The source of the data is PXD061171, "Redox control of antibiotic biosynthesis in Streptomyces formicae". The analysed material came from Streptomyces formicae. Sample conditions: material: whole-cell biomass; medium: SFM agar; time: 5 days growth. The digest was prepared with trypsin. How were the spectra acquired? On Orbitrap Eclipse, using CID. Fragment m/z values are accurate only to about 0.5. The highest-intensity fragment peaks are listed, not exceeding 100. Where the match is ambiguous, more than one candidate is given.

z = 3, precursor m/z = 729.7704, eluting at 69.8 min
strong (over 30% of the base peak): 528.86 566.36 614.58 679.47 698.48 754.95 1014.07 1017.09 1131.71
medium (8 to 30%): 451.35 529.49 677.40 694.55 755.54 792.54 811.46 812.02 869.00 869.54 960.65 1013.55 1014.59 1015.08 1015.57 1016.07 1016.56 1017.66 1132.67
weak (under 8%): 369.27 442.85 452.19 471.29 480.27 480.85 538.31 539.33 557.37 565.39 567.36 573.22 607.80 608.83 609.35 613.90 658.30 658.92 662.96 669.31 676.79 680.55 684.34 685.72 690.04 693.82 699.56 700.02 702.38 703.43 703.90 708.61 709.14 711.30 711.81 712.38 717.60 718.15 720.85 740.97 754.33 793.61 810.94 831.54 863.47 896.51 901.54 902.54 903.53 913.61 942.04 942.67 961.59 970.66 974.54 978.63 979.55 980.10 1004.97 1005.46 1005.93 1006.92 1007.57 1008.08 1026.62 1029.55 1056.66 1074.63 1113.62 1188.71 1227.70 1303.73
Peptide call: [TMTpro]-K[TMTpro]FGDGNPALLDK[TMTpro] (confidence 99%)
Mods: a TMTpro tag on the N-terminus, a TMTpro tag on K1 and a TMTpro tag on K12 | Elemental formula: C81[13C]21H166N18[15N]6O27 | Calculated mass: 2186.2881 Da | Mass error: +0.6 ppm | Explained intensity: 49% | Cleavages seen: 8 of 11 | Protein: Oligopeptide ABC transporter, periplasmic oligopeptide-binding protein OppA (KY5_5861c, A0A291QGP2) | Location: 323-334 | Observed mass: 2186.289 Da | Stretches of unproven order: K1-F2, G3-D4, P7-A8
Labelled peaks:
y1 451.35
y1+i 452.19
y6²⁺ 480.85
b4²⁺ 528.86
y2 566.36
y2+i 567.36
b6²⁺ 614.58
y3 679.47
y3+i 680.55
b8²⁺ 698.48
b9²⁺ 754.95
y4 792.54
y4+i 793.61
b10²⁺ 811.46
b11²⁺ 869.00
a3 913.61
y6 960.65
y6+i 961.59
b4 1056.66
y7 1074.63
y8 1131.71
y8+i 1132.67
b6 1227.70
y10 1303.73